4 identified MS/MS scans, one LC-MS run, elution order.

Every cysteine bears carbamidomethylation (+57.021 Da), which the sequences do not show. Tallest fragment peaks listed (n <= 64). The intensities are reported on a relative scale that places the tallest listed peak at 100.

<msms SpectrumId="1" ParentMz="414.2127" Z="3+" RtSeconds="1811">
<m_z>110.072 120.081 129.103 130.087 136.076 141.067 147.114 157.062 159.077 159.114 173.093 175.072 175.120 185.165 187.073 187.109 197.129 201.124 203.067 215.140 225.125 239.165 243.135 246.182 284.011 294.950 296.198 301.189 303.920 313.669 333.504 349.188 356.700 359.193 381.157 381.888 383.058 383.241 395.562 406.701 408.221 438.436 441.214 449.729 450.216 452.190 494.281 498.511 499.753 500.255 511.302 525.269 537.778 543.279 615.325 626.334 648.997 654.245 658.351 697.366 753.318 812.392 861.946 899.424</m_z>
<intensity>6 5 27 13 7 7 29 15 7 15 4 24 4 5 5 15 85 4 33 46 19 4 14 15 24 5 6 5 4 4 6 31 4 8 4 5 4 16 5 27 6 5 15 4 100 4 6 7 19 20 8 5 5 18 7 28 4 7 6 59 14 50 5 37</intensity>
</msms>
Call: ELVSDAN[+0.9840]QHVK (98%)
PTMs: deamidation on N7 | Mass error: +5.4 ppm | Bonds covered: 9 of 10
Peak assignments:
110.07 → immonium H
129.10 → y1-H2O
130.09 → y1-NH3
147.11 → y1
159.08 → int. DA-CO
159.11 → int. VS-CO
175.07 → int. SD-CO
187.07 → int. DA
187.11 → int. VS
203.07 → int. SD
215.14 → a2
225.13 → b2-H2O
243.14 → b2
246.18 → y2
313.67 → y5^2+
333.50 → y9^3+
349.19 → y6^2+
381.16 → int. N[+0.9840]QH
383.24 → y3
406.70 → y7^2+
441.21 → y8-H2O^2+
450.22 → y8^2+
452.19 → int. AN[+0.9840]QH
499.75 → y9^2+
500.26 → y9^2+ isotope
511.30 → y4
626.33 → y5
697.37 → y6
812.39 → y7
899.42 → y8

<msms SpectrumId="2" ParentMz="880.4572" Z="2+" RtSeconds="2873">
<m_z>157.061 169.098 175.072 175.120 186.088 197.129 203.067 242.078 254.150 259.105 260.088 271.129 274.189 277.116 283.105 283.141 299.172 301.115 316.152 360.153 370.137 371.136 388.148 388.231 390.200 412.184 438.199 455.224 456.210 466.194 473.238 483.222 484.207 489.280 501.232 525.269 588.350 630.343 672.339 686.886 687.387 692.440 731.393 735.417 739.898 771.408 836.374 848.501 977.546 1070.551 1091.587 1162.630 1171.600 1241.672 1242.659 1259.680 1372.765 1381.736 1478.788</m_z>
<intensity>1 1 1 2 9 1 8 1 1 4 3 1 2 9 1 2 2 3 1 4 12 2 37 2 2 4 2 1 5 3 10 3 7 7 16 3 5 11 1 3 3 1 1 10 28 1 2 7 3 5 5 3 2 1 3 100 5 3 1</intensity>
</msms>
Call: SDGQIPANEIFVTNVR (99%)
PTMs: none | Mass error: +5.6 ppm | Bonds covered: 14 of 15
Peak assignments:
169.10 → int. PA
175.07 → a2
175.12 → y1
186.09 → int. GQ
203.07 → b2
242.08 → b3-H2O
260.09 → b3
274.19 → y2
283.14 → int. PAN
299.17 → int. GQI
301.12 → int. DGQ
360.15 → a4
370.14 → b4-H2O
388.15 → b4
388.23 → y3
412.18 → int. PANE
473.24 → a5
483.22 → b5-H2O
484.21 → b5-NH3
489.28 → y4
501.23 → b5
525.27 → int. PANEI
588.35 → y5
630.34 → y11^2+
672.34 → int. PANEIF
686.89 → y12^2+
687.39 → y12^2+ isotope
735.42 → y6
848.50 → y7
977.55 → y8
1091.59 → y9
1162.63 → y10
1241.67 → y11-H2O
1242.66 → y11-NH3
1259.68 → y11
1372.77 → y12

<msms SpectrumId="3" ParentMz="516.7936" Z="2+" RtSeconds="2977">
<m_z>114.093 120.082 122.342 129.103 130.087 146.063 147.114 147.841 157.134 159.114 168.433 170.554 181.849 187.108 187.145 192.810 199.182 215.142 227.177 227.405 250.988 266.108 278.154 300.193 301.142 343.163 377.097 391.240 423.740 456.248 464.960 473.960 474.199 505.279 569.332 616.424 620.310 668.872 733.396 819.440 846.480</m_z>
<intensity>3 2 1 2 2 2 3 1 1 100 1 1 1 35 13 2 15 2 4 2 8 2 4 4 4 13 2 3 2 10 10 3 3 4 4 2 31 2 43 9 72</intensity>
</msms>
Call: SVLIN[+0.9840]NLMK (90%); else SVLINN[+0.9840]LMK (5%)
The doubt is over which residue is modified.
PTMs: deamidation on N5 | Mass error: +4.0 ppm | Bonds covered: 7 of 8
Peak assignments (best match):
129.10 → y1-H2O
130.09 → y1-NH3
147.11 → y1
159.11 → a2
187.11 → b2
199.18 → int. LI-CO
227.18 → int. LI
278.15 → y2
300.19 → b3
343.16 → int. IN[+0.9840]N
391.24 → y3
423.74 → y7^2+
456.25 → int. LIN[+0.9840]N
505.28 → y4
620.31 → y5
733.40 → y6
846.48 → y7

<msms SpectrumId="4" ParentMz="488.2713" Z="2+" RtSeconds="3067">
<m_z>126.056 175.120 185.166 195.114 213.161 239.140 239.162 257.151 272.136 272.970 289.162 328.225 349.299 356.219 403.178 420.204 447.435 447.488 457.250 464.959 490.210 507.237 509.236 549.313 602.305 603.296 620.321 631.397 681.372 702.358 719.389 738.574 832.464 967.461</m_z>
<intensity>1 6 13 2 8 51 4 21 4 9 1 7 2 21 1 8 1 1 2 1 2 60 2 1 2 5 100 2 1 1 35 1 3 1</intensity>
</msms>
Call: [+42.0106]-TLVLSMNR (99%)
PTMs: acetylation on the N-terminus | Mass error: +6.3 ppm | Bonds covered: 6 of 7
Peak assignments:
175.12 → y1
185.17 → int. LV-CO
213.16 → int. LV
239.14 → b2-H2O
257.15 → b2
272.14 → y2-NH3
289.16 → y2
328.23 → a3
356.22 → b3
403.18 → y3-NH3
420.20 → y3
490.21 → y4-NH3
507.24 → y4
602.31 → y5-H2O
603.30 → y5-NH3
620.32 → y5
702.36 → y6-NH3
719.39 → y6

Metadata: The sample was taken from Homo sapiens. Peptides were produced with trypsin as the protease. Fragmentation by HCD.